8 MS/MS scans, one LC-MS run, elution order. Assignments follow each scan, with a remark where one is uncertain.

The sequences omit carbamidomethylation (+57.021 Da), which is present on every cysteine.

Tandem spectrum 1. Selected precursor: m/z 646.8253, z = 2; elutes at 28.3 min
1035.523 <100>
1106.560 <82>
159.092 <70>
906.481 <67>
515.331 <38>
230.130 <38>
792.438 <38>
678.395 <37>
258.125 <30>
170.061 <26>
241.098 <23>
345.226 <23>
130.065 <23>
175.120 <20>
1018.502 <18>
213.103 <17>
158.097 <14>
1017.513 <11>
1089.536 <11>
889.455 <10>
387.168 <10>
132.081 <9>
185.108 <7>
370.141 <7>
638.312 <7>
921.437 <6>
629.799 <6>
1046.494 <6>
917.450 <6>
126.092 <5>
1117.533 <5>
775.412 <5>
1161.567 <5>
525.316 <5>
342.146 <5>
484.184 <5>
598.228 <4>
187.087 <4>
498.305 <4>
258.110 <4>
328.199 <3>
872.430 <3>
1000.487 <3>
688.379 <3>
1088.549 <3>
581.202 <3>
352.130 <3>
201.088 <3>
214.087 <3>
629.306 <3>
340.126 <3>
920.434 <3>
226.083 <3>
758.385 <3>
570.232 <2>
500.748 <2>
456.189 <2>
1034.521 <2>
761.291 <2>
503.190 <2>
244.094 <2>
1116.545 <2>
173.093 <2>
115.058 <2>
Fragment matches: 175.12 -> y1 +R; 345.23 -> y2 +K(ac); 515.33 -> y3 +K(ac); 678.40 -> y4 +Y; 792.44 -> y5 +N; 906.48 -> y6 +N; 1035.52 -> y7 +E; 1106.56 -> y8 +A; 258.13 -> b2 +WA; 387.17 -> b3 +E; 328.20 -> y2-NH3; 498.31 -> y3-NH3; 775.41 -> y5-NH3; 889.46 -> y6-NH3; 1017.51 -> y7-H2O; 1018.50 -> y7-NH3; 1088.55 -> y8-H2O; 1089.54 -> y8-NH3; 484.18 -> b4-NH3; 598.23 -> b5-NH3; 761.29 -> b6-NH3; 230.13 -> a2; 638.31 -> precursor-NH3^2; 173.09 -> internal-AE-CO; 201.09 -> internal-AE; 226.08 -> internal-EN-H2O; 244.09 -> internal-EN; 126.09 -> imm K(ac)-NH3; 159.09 -> imm W
Peptide: WAENNYK(ac)K(ac)R
Posterior probability: 90%
Share of listed intensity explained: 74%
Bond coverage: 8 of 8

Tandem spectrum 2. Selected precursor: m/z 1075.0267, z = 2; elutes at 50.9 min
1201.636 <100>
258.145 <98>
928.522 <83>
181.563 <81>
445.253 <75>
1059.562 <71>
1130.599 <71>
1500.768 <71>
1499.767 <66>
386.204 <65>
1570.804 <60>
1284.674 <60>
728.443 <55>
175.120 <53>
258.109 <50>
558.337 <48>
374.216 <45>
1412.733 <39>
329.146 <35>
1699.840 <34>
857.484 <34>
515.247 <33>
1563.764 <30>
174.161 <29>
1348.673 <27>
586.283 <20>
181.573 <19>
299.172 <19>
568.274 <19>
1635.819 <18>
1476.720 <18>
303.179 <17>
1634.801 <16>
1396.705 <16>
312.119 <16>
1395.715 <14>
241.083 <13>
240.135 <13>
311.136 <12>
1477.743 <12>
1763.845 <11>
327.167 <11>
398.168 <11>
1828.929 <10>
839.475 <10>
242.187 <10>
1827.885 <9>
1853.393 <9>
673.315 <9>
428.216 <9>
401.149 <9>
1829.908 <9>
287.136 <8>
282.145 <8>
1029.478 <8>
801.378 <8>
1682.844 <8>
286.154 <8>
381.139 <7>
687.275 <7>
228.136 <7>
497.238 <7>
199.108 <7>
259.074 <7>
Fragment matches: 175.12 -> y1 +R; 303.18 -> y2 +Q; 374.22 -> y3 +A; 445.25 -> y4 +A; 558.34 -> y5 +L; 728.44 -> y6 +K(ac); 857.48 -> y7 +E; 928.52 -> y8 +A; 1059.56 -> y9 +M; 1130.60 -> y10 +A; 1201.64 -> y11 +A; 1348.67 -> y12 +M(ox); 1476.72 -> y13 +Q; 1563.76 -> y14 +S; 1634.80 -> y15 +A; 1763.85 -> y16 +E; 258.15 -> b2 +SK(ac); 386.20 -> b3 +Q; 515.25 -> b4 +E; 586.28 -> b5 +A; 673.32 -> b6 +S; 801.38 -> b7 +Q; 286.15 -> y2-NH3; 839.48 -> y7-H2O; 1284.67 -> y12-CH4SO; 1412.73 -> y13-CH4SO; 1499.77 -> y14-CH4SO; 1570.80 -> y15-CH4SO; 1699.84 -> y16-CH4SO; 240.14 -> b2-H2O; 497.24 -> b4-H2O; 568.27 -> b5-H2O; 258.11 -> internal-QE; 287.14 -> internal-ASQ; 299.17 -> internal-K(ac)Q; 311.14 -> internal-QEA-H2O; 329.15 -> internal-QEA; 428.22 -> internal-K(ac)QE; 1500.77 -> y14-CH4SO+i
Peptide: SK(ac)QEASQM(ox)AAMAEK(ac)LAAQR
Posterior probability: 90%
Share of listed intensity explained: 81%
Bond coverage: 17 of 18

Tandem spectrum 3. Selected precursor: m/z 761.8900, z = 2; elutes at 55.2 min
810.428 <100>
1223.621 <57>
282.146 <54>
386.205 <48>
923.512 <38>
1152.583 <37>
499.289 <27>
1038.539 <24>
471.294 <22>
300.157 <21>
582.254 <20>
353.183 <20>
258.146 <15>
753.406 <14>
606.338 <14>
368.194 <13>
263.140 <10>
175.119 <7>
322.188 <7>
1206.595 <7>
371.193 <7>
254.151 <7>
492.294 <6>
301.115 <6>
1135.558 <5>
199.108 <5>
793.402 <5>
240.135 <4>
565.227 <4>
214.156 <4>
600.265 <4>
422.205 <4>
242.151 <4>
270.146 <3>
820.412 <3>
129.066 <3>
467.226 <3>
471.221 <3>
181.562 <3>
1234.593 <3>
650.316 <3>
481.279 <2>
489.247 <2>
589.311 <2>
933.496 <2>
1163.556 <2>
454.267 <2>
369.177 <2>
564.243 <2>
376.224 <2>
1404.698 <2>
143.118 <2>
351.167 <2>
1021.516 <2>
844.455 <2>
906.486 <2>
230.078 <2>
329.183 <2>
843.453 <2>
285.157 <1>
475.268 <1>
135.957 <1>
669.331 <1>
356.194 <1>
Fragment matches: 175.12 -> y1 +R; 322.19 -> y2 +F; 492.29 -> y3 +K(ac); 606.34 -> y4 +N; 753.41 -> y5 +F; 810.43 -> y6 +G; 923.51 -> y7 +I; 1038.54 -> y8 +D; 1152.58 -> y9 +N; 1223.62 -> y10 +A; 300.16 -> b2 +EK(ac); 371.19 -> b3 +A; 600.27 -> b5 +ND; 475.27 -> y3-NH3; 589.31 -> y4-NH3; 793.40 -> y6-NH3; 906.49 -> y7-NH3; 1021.52 -> y8-NH3; 1135.56 -> y9-NH3; 1206.60 -> y10-NH3; 282.15 -> b2-H2O; 353.18 -> b3-H2O; 467.23 -> b4-H2O; 582.25 -> b5-H2O; 214.16 -> internal-K(ac)A-CO; 230.08 -> internal-ND; 242.15 -> internal-K(ac)A; 285.16 -> internal-NK(ac); 301.12 -> internal-AND; 356.19 -> internal-K(ac)AN; 471.22 -> internal-K(ac)AND; 489.25 -> internal-GFNK(ac); 143.12 -> imm K(ac)
Peptide: EK(ac)ANDIGFNK(ac)FR
Posterior probability: 90%
Share of listed intensity explained: 70%
Bond coverage: 10 of 11

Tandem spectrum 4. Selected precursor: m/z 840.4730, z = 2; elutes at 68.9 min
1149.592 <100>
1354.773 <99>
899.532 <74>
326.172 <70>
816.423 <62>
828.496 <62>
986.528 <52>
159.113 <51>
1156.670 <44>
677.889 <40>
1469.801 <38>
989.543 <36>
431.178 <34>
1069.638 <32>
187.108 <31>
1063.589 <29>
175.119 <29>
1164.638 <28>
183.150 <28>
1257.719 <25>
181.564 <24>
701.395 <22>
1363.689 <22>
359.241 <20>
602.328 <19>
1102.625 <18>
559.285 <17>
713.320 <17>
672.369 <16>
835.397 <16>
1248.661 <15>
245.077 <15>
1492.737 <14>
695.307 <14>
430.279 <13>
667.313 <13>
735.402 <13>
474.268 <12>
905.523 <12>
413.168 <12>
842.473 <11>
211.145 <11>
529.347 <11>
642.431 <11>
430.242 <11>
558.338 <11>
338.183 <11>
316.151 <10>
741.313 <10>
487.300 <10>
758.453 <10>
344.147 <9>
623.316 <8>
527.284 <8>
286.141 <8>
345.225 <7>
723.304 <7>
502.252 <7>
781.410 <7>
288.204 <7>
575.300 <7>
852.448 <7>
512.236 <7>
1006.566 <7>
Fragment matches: 175.12 -> y1 +R; 430.28 -> y4 +LAA; 529.35 -> y5 +V; 642.43 -> y6 +I; 828.50 -> y8 +GE; 899.53 -> y9 +A; 1069.64 -> y10 +K(ac); 1156.67 -> y11 +S; 1257.72 -> y12 +T; 1354.77 -> y13 +P; 677.89 -> y13^2; 1469.80 -> y14 +D; 735.40 -> y14^2; 211.15 -> b2 +PL; 326.17 -> b3 +D; 781.41 -> b7; 852.45 -> b8 +A; 183.15 -> a2; 286.14 -> internal-PTS; 527.28 -> internal-PTSK(ac)A
Peptide: PLDPTSK(ac)AGEIVLAAR
Posterior probability: 99%
Share of listed intensity explained: 42%
Bond coverage: 11 of 15

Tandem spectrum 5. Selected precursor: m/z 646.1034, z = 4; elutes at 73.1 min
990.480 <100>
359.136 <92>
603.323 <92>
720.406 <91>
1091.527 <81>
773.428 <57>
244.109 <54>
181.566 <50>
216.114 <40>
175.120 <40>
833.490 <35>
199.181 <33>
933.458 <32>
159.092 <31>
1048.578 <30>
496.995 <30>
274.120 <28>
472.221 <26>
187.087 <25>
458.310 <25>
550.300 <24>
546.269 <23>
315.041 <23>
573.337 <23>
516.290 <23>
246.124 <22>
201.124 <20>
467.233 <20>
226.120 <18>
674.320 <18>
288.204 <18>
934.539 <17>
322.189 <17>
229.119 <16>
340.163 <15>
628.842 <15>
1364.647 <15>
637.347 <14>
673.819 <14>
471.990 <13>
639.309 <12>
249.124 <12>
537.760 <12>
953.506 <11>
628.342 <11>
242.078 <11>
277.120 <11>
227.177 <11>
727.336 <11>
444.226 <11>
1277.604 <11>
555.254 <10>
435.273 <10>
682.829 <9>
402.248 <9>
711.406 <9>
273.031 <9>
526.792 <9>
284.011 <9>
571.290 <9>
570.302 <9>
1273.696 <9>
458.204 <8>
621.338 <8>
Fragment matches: 175.12 -> y1 +R; 458.31 -> y3 +IK(ac); 573.34 -> y4 +D; 720.41 -> y5 +F; 833.49 -> y6 +I; 934.54 -> y7 +T; 1048.58 -> y8 +N; 1273.70 -> y10 +PQ; 637.35 -> y10^2; 227.18 -> b2 +LI; 711.41 -> b7; 953.51 -> b9 +NQ; 526.79 -> b10^2 +V; 628.34 -> y10-H2O^2; 628.84 -> y10-NH3^2; 199.18 -> a2; 340.16 -> internal-NPQ
Peptide: LIGDAAK(ac)NQVAANPQNTIFDIK(ac)R
Posterior probability: 85%
Share of listed intensity explained: 25%
Bond coverage: 12 of 22

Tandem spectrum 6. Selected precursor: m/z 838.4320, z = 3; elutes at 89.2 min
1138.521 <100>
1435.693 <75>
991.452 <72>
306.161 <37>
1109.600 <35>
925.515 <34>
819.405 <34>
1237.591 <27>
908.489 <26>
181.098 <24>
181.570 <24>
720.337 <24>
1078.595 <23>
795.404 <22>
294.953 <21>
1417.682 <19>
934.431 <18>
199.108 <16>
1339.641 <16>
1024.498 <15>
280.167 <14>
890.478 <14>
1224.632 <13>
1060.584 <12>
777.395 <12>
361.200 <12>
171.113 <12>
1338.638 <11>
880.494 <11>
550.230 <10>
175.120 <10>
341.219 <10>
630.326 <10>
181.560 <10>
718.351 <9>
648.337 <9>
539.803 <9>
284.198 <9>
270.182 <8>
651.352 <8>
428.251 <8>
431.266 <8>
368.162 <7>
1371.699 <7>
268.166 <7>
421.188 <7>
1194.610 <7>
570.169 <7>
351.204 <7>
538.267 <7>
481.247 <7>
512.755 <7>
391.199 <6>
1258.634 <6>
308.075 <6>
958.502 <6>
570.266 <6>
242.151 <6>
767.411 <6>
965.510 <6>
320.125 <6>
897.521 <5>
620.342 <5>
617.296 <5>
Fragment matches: 175.12 -> y1 +R; 306.16 -> y2 +M; 421.19 -> y3 +D; 550.23 -> y4 +E; 720.34 -> y5 +K(ac); 819.41 -> y6 +V; 934.43 -> y7 +D; 991.45 -> y8 +G; 1138.52 -> y9 +F; 1237.59 -> y10 +V; 1338.64 -> y11 +T; 1435.69 -> y12 +P; 718.35 -> y12^2; 171.11 -> b2 +LG; 428.25 -> b4 +SK(ac); 648.34 -> b6 +GY; 795.40 -> b7 +F; 908.49 -> b8 +I; 1078.60 -> b9 +K(ac); 539.80 -> b9^2; 1417.68 -> y12-H2O; 630.33 -> b6-H2O; 777.40 -> b7-H2O; 890.48 -> b8-H2O; 1060.58 -> b9-H2O; 620.34 -> a6; 767.41 -> a7; 880.49 -> a8; 181.10 -> internal-PT-H2O; 199.11 -> internal-PT; 268.17 -> internal-K(ac)P; 270.18 -> internal-VK(ac); 284.20 -> internal-IK(ac); 320.13 -> internal-FGD; 368.16 -> internal-GYF; 391.20 -> internal-K(ac)GY; 431.27 -> internal-FIK(ac); 481.25 -> internal-GYFI; 538.27 -> internal-K(ac)GYF; 617.30 -> internal-PTVFGD; 1339.64 -> y11+i
Peptide: LGSK(ac)GYFIK(ac)PTVFGDVK(ac)EDMR
Posterior probability: 80%

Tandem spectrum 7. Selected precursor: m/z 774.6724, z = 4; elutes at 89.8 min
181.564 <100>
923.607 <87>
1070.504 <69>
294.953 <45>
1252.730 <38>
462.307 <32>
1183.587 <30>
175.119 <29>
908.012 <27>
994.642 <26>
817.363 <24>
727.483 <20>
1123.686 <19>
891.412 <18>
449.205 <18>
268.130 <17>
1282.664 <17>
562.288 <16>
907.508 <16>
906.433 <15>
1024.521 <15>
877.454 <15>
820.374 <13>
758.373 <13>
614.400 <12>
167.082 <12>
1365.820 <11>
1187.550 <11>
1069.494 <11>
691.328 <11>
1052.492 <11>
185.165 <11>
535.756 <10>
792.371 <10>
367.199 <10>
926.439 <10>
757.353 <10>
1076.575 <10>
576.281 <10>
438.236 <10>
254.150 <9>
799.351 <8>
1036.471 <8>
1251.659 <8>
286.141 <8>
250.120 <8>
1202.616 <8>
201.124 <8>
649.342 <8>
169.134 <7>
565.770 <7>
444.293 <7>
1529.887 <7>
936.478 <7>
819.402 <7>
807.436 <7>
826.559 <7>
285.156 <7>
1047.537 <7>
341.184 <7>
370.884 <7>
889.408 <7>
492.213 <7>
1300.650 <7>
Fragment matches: 175.12 -> y1 +R; 444.29 -> y3 +K(ac)V; 614.40 -> y4 +K(ac); 727.48 -> y5 +L; 826.56 -> y6 +V; 923.61 -> y7 +P; 462.31 -> y7^2; 994.64 -> y8 +A; 1123.69 -> y9 +E; 1252.73 -> y10 +E; 1365.82 -> y11 +I; 907.51 -> y15^2; 817.36 -> b8; 1070.50 -> b11 +PVG; 1183.59 -> b12 +L; 1282.66 -> b13 +V; 799.35 -> b8-H2O; 1052.49 -> b11-H2O; 185.17 -> a2; 254.15 -> internal-PVG; 268.13 -> internal-PST-H2O; 286.14 -> internal-PST; 449.21 -> internal-PSTY; 562.29 -> internal-PSTYI; 691.33 -> internal-PSTYIE; 908.01 -> y15^2+i
Peptide: VIGSDSEEPVGLVPSTYIEEAPVLK(ac)K(ac)VR
Posterior probability: 90%
Share of listed intensity explained: 54%
Bond coverage: 14 of 27

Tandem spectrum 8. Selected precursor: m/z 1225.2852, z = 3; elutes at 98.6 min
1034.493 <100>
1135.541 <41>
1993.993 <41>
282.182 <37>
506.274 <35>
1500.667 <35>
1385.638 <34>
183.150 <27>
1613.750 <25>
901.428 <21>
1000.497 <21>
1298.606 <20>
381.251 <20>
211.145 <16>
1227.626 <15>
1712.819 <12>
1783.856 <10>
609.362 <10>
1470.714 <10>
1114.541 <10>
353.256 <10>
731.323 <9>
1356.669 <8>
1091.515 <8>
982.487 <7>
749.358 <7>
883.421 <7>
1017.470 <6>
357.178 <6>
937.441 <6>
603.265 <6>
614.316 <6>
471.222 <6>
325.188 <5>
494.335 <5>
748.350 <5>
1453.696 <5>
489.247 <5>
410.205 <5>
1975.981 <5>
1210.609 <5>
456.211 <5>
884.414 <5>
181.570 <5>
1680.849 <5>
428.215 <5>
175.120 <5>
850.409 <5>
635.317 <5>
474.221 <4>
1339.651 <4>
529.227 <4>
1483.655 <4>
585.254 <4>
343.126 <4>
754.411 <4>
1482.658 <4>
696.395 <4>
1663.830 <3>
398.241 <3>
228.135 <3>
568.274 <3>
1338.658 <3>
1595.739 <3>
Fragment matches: 175.12 -> y1 +R; 506.27 -> y4 +PYA; 635.32 -> y5 +E; 749.36 -> y6 +N; 850.41 -> y7 +T; 937.44 -> y8 +S; 1034.49 -> y9 +P; 1135.54 -> y10 +T; 568.27 -> y10^2; 1298.61 -> y11 +Y; 1385.64 -> y12 +S; 1500.67 -> y13 +D; 1613.75 -> y14 +L; 1712.82 -> y15 +V; 1783.86 -> y16 +A; 1993.99 -> y18 +PI; 1227.63 -> b11; 614.32 -> b11^2; 1356.67 -> b12 +E; 1470.71 -> b13 +N; 1680.85 -> b15 +PI; 489.25 -> y4-NH3; 1017.47 -> y9-NH3; 1482.66 -> y13-H2O; 1595.74 -> y14-H2O; 1975.98 -> y18-H2O; 343.13 -> b4-NH3; 456.21 -> b5-NH3; 585.25 -> b6-NH3; 883.42 -> b8-H2O; 884.41 -> b8-NH3; 1210.61 -> b11-NH3; 1338.66 -> b12-H2O; 1339.65 -> b12-NH3; 1453.70 -> b13-NH3; 1663.83 -> b15-NH3; 183.15 -> internal-PI-CO; 211.15 -> internal-PI; 228.14 -> internal-NL; 282.18 -> internal-PIA; 325.19 -> internal-NPI; 357.18 -> internal-NLE; 381.25 -> internal-PIAV; 471.22 -> internal-NLEN; 494.34 -> internal-PIAVL; 529.23 -> internal-PSTNE; 609.36 -> internal-PIAVLD; 1483.66 -> y13-H2O+i
Peptide: NGSTLEQK(carb)VNLENPIPIAVLDSYTPSTNEPYAR
Posterior probability: 90%
Share of listed intensity explained: 83%
Bond coverage: 18 of 32

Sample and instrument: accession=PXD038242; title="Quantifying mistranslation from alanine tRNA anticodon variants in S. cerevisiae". Sampled organism(s): Saccharomyces cerevisiae. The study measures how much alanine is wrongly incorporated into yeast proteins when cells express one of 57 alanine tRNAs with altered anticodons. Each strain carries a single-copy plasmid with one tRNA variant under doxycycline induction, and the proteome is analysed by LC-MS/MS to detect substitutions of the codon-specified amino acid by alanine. The sample: material: cells; medium: medium lacking leucine and uracil. Protease used: trypsin. Tandem mass spectra were obtained on Orbitrap Eclipse by means of HCD fragmentation.